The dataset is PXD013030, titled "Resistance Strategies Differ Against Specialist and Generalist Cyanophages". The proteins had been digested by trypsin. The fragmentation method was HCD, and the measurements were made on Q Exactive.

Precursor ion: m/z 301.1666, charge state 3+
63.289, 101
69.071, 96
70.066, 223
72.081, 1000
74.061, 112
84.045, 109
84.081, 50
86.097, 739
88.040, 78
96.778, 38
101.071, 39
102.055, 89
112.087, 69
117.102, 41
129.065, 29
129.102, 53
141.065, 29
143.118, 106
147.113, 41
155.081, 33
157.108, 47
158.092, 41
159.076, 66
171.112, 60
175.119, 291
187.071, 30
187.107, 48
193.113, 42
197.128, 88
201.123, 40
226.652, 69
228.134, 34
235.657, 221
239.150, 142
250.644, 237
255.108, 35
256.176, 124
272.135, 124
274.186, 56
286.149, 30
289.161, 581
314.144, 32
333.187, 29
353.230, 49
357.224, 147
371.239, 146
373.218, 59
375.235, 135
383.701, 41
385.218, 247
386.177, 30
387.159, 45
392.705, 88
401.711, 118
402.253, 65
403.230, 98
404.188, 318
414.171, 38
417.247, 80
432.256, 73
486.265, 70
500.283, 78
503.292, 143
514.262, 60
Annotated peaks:
175.12 → y1 +R
289.16 → y2 +N
404.19 → y3 +D
401.71 → y6²⁺ +REI
256.18 → b2 +VR
385.22 → b3 +E
193.11 → b3²⁺
157.11 → y1-H2O
158.09 → y1-NH3
272.14 → y2-NH3
386.18 → y3-H2O
387.16 → y3-NH3
392.71 → y6-H2O²⁺
239.15 → b2-NH3
357.22 → a3
286.15 → int RE
514.26 → int REID
72.08 → immonium V
84.05 → immonium E-H2O
86.10 → immonium L/I
88.04 → immonium D
102.06 → immonium E
112.09 → immonium R-NH3
Leading candidate: VREIDNR
Confidence in the match: firm
Close rivals: nothing close
Modifications: none | Formula: C36H64N14O13 | Monoisotopic mass: 900.4777 Da | Error: +0.3 ppm | Precursor neutral mass: 900.478 Da